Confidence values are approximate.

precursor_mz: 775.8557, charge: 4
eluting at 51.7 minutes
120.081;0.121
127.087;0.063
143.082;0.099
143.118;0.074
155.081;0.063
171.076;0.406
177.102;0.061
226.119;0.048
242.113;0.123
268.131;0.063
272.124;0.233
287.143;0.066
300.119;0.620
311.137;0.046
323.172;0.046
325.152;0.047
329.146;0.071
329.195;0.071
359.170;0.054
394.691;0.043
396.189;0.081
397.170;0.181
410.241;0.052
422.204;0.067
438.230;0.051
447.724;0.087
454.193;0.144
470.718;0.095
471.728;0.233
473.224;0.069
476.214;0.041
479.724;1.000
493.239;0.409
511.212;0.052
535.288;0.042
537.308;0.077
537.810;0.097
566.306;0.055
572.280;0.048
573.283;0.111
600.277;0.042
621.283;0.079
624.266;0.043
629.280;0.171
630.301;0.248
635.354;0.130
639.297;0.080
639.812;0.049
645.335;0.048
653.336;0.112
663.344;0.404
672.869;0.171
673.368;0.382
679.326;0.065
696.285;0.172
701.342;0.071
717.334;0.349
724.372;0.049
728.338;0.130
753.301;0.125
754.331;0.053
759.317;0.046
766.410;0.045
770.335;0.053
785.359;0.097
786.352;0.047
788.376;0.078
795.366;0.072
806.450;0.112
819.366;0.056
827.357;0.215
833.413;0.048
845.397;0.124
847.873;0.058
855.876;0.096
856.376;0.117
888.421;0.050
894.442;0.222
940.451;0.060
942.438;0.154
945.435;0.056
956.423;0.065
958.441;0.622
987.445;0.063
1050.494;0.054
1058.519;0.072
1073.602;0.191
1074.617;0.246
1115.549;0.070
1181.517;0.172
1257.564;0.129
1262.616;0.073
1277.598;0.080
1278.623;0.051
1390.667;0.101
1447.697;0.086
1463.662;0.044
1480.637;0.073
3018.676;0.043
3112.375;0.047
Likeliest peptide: GLP[+15.9949]GPPGAP[+15.9949]GPQGFQGPP[+15.9949]GEP[+15.9949]GEP[+15.9949]GASGP[+15.9949]MGPR (low, 60%); alternatively GLP[+15.9949]GPPGAP[+15.9949]GPQGFQGP[+15.9949]PGEP[+15.9949]GEP[+15.9949]GASGPM[+15.9949]GPR (very low, 10%)
Neutral mass: 3099.394 Da
Matched peaks for the leading candidate:
  120.081 immonium F
  143.118 a2
  226.119 PGA internal
  242.113 GAP[+15.9949] internal
  268.131 P[+15.9949]GP internal
  287.143 y5^2
  300.119 P[+15.9949]GE internal
  323.172 b4-H2O
  325.152 GPP[+15.9949]G internal
  329.146 P[+15.9949]GAS internal
  329.195 y3
  359.170 y7^2
  394.691 y8^2
  396.189 P[+15.9949]GPQ internal
  397.170 PP[+15.9949]GE internal
  410.241 a5
  422.204 P[+15.9949]GPPG internal
  438.230 b5
  470.718 y10-H2O^2
  479.724 y10^2
  493.239 P[+15.9949]GPPGA internal
  535.288 b6
  573.283 y5
  600.277 P[+15.9949]GPQGF internal
  629.280 y13^2
  630.301 y6
  635.354 a8
  645.335 b8-H2O
  663.344 b8
  717.334 y7
  770.335 y16-NH3^2
  788.376 y8
  827.357 y17^2
  833.413 b10
  845.397 y9
  855.876 y18^2
  856.376 y18^2 iso1
  958.441 y10
  1058.519 b12
  1115.549 b13
  1257.564 y13
  1262.616 b14
  1390.667 b15
  1447.697 b16

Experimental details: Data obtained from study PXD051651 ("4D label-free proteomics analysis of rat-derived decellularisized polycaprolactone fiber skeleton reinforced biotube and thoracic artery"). The origin of the sample is Rattus norvegicus. Sample details: material: decellularized polycaprolactone fiber reinforced biotube. The digest was prepared with trypsin. The measurements used Orbitrap Fusion as the mass spectrometer and HCD for fragmentation.